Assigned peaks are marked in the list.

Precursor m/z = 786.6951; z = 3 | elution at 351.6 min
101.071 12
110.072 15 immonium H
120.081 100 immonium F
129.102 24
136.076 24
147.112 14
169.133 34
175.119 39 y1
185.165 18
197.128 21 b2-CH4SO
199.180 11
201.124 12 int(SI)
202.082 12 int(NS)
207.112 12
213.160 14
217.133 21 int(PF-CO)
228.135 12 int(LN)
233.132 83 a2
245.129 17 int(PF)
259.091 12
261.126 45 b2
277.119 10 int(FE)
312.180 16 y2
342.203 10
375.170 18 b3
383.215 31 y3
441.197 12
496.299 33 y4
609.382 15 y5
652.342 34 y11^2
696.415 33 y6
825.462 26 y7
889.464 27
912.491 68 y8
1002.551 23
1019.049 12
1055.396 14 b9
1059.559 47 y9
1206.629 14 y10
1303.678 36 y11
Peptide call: M[Oxidation]LNSSFEDDPFFSESILAHR
How sure: 99%
Also possible: none close
PTMs: oxidation on M1 | Theoretical neutral mass: 2357.0634 Da | Explained intensity: 75% | Backbone bonds with an ion: 13 of 19 | Protein match: Myeloid leukemia factor 1 (MLF1, P58340) | Position in protein: 4-23 | Organism: Homo sapiens

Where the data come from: The origin of the sample is Homo sapiens. Experimental condition: material: ejaculated spermatozoa. The protease here was trypsin. MS2 fragmentation method: HCD.